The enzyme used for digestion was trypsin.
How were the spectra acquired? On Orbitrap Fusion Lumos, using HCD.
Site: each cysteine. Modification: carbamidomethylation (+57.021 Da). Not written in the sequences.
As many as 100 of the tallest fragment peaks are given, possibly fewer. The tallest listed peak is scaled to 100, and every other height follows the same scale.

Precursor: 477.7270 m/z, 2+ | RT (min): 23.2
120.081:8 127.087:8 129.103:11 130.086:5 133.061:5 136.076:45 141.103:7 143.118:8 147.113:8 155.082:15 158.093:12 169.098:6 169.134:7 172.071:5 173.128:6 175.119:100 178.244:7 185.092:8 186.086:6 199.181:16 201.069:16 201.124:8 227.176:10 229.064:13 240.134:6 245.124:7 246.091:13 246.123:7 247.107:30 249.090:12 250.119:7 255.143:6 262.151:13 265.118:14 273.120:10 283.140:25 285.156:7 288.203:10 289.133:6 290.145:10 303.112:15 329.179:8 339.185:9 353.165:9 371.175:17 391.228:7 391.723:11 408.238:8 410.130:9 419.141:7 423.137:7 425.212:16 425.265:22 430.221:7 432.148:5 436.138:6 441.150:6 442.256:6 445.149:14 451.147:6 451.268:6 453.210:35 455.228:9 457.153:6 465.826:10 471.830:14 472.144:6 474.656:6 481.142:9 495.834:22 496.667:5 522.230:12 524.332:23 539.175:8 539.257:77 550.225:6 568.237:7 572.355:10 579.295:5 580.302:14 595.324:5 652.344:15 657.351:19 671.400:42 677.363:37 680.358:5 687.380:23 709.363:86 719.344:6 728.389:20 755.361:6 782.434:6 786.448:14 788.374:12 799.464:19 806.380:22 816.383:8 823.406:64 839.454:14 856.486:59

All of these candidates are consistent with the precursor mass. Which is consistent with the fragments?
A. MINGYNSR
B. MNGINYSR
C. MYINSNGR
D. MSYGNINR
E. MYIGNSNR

Best fit: B
The counts of b and y ions that match are 4 for A, 9 for B, 3 for C, 2 for D and 2 for E.

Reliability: confident
Ions assigned:
  136.076 imm Y
  158.093 y1-NH3
  175.119 y1
  229.064 b2-NH3
  245.124 y2-NH3
  246.091 b2
  262.151 y2
  285.156 NGI internal
  303.112 b3
  425.212 y3
  522.230 y4-NH3
  539.257 y4
  652.344 y5
  709.363 y6
  806.380 y7-NH3
  823.406 y7